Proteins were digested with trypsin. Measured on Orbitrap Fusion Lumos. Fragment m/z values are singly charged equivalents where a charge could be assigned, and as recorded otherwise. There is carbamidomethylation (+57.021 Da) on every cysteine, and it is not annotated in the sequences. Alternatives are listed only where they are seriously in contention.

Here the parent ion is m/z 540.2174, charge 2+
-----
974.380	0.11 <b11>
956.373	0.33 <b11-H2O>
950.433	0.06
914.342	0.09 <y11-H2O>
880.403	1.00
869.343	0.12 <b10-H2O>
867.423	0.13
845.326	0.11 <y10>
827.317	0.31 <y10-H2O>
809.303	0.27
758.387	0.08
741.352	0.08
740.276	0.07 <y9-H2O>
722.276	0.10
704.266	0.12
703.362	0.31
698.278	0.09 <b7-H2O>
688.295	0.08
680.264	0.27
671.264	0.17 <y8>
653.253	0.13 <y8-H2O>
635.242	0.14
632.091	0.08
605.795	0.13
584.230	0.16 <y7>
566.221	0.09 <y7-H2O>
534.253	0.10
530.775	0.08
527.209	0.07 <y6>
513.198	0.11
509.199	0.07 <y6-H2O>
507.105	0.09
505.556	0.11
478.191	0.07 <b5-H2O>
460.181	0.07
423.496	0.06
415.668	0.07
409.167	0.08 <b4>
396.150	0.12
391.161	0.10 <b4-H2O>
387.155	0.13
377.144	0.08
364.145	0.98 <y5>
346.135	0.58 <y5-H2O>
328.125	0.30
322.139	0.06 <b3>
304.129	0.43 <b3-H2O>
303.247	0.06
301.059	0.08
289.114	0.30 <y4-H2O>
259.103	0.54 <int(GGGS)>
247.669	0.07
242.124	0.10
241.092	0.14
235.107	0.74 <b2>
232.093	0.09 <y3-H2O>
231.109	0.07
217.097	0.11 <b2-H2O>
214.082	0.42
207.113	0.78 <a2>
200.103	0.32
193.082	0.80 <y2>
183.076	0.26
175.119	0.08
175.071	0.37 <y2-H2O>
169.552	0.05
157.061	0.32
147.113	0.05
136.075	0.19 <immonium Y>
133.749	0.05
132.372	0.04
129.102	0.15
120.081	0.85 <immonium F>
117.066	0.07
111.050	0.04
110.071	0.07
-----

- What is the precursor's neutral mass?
  The calculation (m/z − 1.00728) × 2 returns 1078.420 Da.

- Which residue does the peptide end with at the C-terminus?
  Serine, i.e. S.

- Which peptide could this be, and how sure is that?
  FSSSSGYGGGSS
Assignment confidence: 99%

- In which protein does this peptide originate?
  Keratin, type I cytoskeletal 9 (KRT9, P35527, Homo sapiens), residues 47 to 58.

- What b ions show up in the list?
  b2, b3, b4 and b11.